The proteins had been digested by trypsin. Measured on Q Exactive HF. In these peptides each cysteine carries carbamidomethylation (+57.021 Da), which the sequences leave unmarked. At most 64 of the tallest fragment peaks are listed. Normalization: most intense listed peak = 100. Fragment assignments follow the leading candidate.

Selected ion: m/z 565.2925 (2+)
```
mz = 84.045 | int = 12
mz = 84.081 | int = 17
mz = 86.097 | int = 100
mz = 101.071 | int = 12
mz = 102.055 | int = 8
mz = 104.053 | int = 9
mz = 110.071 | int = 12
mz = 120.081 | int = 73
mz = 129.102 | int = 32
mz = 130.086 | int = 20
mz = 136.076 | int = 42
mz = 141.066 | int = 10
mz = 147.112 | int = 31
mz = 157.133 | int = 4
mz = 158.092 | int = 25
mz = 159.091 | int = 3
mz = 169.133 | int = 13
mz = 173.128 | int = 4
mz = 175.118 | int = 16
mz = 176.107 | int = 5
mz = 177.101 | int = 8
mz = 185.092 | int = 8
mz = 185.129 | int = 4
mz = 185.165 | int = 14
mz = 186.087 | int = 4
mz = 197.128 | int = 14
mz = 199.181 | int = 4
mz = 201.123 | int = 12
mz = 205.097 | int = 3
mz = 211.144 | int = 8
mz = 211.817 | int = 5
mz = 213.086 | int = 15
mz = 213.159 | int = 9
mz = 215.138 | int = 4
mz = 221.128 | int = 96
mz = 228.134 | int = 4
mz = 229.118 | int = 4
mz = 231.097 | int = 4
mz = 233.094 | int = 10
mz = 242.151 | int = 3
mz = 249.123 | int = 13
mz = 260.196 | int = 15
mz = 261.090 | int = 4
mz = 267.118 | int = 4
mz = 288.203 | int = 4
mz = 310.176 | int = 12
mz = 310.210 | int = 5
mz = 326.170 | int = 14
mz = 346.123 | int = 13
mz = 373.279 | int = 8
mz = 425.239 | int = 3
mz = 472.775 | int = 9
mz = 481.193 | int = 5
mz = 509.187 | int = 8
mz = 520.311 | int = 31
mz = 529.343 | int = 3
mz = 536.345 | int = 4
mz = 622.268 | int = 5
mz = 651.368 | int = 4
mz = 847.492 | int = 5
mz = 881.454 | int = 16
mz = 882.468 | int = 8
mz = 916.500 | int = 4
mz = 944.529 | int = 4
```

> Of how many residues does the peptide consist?
9 residues.

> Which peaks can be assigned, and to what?
imm L/I: 86.097
a2: 221.128
imm F: 120.081
imm Y: 136.076
y1-H2O: 129.102
y1: 147.112
y1-NH3: 130.086
imm K-NH3: 84.081
y7: 881.454
y2: 260.196
internal TE-H2O: 213.086
internal TED: 346.123
b2: 249.123
imm E-H2O: 84.045
y3: 373.279
internal TEDY: 509.187
imm E: 102.055
y7 M+1: 882.468
y5: 651.368
y4: 536.345
internal TE: 231.097

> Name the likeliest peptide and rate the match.
TFTEDYLLK
Reliability: secure, 99%
Close rivals: none

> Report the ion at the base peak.
m/z 86.097: imm L/I, the immonium ion of leucine or isoleucine.

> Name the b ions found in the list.
b2.

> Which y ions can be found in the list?
y1, y2, y3, y4, y5 and y7.